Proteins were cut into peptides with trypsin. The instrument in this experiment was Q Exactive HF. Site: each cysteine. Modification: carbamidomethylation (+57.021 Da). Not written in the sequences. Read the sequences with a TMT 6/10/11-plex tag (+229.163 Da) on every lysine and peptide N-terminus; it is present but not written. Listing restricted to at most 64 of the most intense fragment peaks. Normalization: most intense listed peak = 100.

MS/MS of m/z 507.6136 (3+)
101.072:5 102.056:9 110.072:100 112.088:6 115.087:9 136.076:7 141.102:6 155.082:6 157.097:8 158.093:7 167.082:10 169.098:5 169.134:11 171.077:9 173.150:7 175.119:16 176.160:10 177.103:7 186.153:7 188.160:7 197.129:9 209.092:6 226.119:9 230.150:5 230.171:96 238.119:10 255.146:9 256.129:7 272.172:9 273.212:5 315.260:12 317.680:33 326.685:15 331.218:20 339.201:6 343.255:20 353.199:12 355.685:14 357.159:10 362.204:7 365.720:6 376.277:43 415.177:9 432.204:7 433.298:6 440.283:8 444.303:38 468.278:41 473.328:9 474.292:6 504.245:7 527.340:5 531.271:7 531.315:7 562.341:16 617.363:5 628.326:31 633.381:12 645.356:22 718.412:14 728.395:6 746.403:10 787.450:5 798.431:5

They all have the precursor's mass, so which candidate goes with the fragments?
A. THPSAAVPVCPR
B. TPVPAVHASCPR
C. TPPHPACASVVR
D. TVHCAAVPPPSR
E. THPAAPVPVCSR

Selected: A, THPSAAVPVCPR. Match counts for b and y ions: 10 for A, 5 for B, 4 for C, 2 for D and 3 for E.

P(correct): 99%
Peaks accounted for: 175.12 y1, 272.17 y2, 432.20 y3, 531.27 y4, 628.33 y5, 798.43 y7, 331.22 b1, 468.28 b2, 326.69 b4++, 362.20 b5++, 158.09 y1-NH3, 255.15 y2-NH3, 415.18 y3-NH3, 355.69 y6-NH3++, 317.68 b4-H2O++, 353.20 b5-H2O++, 440.28 a2, 238.12 internal-PSA-H2O, 256.13 internal-PSA, 339.20 internal-AAVP, 357.16 internal-PVC, 110.07 imm H, 112.09 imm R-NH3, 230.17 cleaved tag